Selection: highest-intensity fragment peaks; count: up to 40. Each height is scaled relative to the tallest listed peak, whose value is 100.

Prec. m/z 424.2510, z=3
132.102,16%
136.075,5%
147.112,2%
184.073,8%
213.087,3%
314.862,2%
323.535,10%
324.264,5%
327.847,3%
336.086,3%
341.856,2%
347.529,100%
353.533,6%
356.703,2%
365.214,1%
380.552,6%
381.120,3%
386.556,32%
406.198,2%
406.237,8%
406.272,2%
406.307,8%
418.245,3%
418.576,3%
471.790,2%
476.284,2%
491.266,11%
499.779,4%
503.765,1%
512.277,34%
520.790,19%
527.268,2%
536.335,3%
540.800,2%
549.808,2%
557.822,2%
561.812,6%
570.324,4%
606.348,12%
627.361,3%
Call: RPRYRVPDVL
Confidence in the match: 90%
Other candidates: none close
Mods: none | Chemical formula: C57H95N19O14 | Calculated monoisotopic mass: 1269.7306 Da | Backbone bonds with an ion: 4 of 9 | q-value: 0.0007 | Organism: Homo sapiens | Order not fixed by the main ion series: P2-R5, V6-D8
Ion assignments: y1 +L at 132.102, y9²⁺ at 557.822, b5²⁺ at 365.214, b8²⁺ +VPD at 520.790, b9²⁺ +V at 570.324, b5-NH3²⁺ at 356.703, b6-NH3²⁺ at 406.237, b8-NH3²⁺ at 512.277, b9-NH3²⁺ at 561.812, parent-H2O³⁺ at 418.245, parent-NH3³⁺ at 418.576, imm(Y) at 136.075

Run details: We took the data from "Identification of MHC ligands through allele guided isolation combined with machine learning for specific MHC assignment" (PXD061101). Taxonomy: Homo sapiens. Measurement was carried out with no protease digestion. Mass spectrometer Q Exactive, fragmentation HCD.